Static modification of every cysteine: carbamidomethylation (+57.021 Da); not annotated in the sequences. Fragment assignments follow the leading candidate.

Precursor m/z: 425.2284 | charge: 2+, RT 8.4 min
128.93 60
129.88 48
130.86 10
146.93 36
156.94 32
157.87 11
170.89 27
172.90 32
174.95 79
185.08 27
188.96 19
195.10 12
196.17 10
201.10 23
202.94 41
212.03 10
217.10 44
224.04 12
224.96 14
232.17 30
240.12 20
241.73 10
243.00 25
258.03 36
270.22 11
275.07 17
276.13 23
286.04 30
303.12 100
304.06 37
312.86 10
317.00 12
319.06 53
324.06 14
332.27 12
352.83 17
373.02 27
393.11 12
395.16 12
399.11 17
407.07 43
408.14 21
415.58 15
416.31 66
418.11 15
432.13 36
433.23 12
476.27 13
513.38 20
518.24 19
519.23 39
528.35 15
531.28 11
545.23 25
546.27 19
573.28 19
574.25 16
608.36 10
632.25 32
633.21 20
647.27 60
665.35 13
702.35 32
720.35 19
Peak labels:
  303.12 a3
  174.95 a2 or y1
  416.31 parent-H2O++
  647.27 y6
  319.06 y3
  202.94 b2
  519.23 y5
  432.13 b4
  156.94 y1-H2O
  232.17 y2
  185.08 b2-H2O
  418.11 y4
  324.06 y6++
  433.23 b4 iso1
  531.28 b5
Match: TTQTVSGR
Estimated probability: 99%
Mods: none
Molecular formula: C33H60N12O14
Intensity explained: 37%
Bonds covered: 5 of 7
Protein: Ribose import permease protein RbsC (rbsC, P0AGI3)
Position in protein: 2-9
Organism: Escherichia coli
Order not fixed by the main ion series: G7-R8

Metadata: organism=Escherichia coli. The study compares the proteome of Escherichia coli in exponential growth in LB with cells that were suddenly shifted to carbon-free M9 salts for 4 hours. Each condition has two biological replicates, analysed label-free. Experimental condition: material: cells. The enzyme used for digestion was trypsin. Peptides were fragmented with CID and the spectra were recorded on LTQ Orbitrap Elite. Low-resolution MS/MS; allow 0.5 m/z on fragment masses.